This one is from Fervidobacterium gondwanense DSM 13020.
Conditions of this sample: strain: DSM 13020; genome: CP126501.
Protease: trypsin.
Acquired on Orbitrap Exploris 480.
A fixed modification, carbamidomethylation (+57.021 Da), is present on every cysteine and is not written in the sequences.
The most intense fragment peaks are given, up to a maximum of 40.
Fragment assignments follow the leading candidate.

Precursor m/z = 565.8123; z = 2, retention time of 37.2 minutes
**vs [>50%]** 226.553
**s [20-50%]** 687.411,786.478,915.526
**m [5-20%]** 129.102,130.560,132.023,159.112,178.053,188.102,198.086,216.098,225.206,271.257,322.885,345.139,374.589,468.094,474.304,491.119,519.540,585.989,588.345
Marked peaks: 188.102 (a_2) | 198.086 (b_2-H2O) | 216.098 (b_2) | 345.139 (b_3) | 474.304 (y_4) | 588.345 (y_5) | 687.411 (y_6) | 786.478 (y_7) | 915.526 (y_8)
Call: NTEVVNSVIR
Confidence: secure
Modified residues: none
Calculated monoisotopic mass: 1129.6091 Da
Mass error: +0.8 ppm
Species: Fervidobacterium gondwanense